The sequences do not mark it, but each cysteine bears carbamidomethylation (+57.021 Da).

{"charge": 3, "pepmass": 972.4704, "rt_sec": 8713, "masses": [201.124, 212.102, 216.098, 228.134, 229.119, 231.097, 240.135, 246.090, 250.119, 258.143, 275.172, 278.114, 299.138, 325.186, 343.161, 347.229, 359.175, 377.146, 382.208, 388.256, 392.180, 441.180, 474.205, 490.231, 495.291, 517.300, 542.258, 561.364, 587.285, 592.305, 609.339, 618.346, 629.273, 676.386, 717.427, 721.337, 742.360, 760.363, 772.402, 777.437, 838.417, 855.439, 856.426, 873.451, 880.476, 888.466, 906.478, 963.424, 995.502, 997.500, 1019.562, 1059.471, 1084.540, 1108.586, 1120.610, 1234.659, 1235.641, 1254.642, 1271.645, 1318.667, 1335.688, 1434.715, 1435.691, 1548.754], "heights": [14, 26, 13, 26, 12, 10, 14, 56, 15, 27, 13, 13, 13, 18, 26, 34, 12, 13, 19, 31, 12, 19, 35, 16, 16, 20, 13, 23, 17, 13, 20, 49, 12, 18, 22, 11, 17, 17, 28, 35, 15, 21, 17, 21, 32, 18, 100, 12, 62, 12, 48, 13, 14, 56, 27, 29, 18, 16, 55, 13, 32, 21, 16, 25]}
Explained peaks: [(347.229, "y3"), (561.364, "y5"), (676.386, "y6"), (777.437, "y7"), (906.478, "y8"), (1019.562, "y9"), (1120.610, "y10"), (1234.659, "y11"), (1335.688, "y12"), (246.090, "b2"), (359.175, "b3"), (474.205, "b4"), (587.285, "b5"), (963.424, "b8"), (888.466, "y8-H2O"), (1318.667, "y12-NH3"), (1059.471, "b9-NH3"), (343.161, "NLD internal"), (377.146, "FND internal"), (490.231, "DLFN internal")]
Best candidate: MNLDLFNDLFNNETNTIETDTLSIK (very high, 99%)
Modified residues: none; Mass error: -0.4 ppm; Bond coverage: 14 of 24; Protein match: DUF3137 domain-containing protein (IGS65_007945, A0AAX1K1G5); Location: 1-25; Measured neutral mass: 2914.389 Da

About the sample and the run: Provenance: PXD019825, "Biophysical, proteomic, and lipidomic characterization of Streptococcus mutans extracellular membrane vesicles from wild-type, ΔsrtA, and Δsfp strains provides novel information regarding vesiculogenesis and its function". Sample from Streptococcus mutans serotype C. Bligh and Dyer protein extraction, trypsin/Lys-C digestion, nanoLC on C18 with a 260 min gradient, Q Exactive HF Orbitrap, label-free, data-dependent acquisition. Experimental condition: material: cytoplasmic membrane; medium: Terleckyj defined medium; genotype: srtA deletion. Cleavage enzyme: trypsin. The peptides were measured on Q Exactive HF.